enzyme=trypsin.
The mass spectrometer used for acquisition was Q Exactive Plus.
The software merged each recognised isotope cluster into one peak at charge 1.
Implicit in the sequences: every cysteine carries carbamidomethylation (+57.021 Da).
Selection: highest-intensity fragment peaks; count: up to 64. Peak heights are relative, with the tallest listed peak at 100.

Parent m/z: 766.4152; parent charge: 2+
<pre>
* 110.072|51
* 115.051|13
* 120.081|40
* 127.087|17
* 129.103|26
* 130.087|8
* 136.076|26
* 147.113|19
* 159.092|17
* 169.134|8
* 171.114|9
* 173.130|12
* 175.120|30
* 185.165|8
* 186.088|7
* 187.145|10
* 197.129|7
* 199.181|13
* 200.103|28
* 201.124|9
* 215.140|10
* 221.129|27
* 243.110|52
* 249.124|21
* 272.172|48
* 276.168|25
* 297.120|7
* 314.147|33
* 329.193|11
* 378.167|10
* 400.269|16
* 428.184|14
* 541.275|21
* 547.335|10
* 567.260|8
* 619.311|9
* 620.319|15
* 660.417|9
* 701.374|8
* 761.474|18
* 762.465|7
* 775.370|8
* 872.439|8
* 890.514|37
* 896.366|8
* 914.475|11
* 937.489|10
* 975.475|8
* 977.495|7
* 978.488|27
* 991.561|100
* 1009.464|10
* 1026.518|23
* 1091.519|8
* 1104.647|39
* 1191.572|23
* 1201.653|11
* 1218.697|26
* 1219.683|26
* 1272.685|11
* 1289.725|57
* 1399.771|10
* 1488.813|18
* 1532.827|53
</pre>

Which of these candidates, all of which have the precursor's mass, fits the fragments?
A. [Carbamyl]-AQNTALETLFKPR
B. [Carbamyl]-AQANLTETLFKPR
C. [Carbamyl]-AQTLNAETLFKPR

Answer: B

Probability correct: 0.90
What each peak is: 991.561 y8 | 1289.725 y11 | 243.110 b2 | 272.172 y2 | 120.081 imm F | 1104.647 y9 | 890.514 y7 | 314.147 b3 | 175.120 y1 | 200.103 int. QA | 1218.697 y10 | 541.275 b5 | 761.474 y6 | 400.269 y3 | 115.051 b1 | 1201.653 y10-NH3 | 215.140 int. LT | 547.335 y4 | 1399.771 y12-H2O | 187.145 int. LT-CO | 660.417 y5 | 197.129 int. LT-H2O | 297.120 b3-NH3 | 186.088 int. AN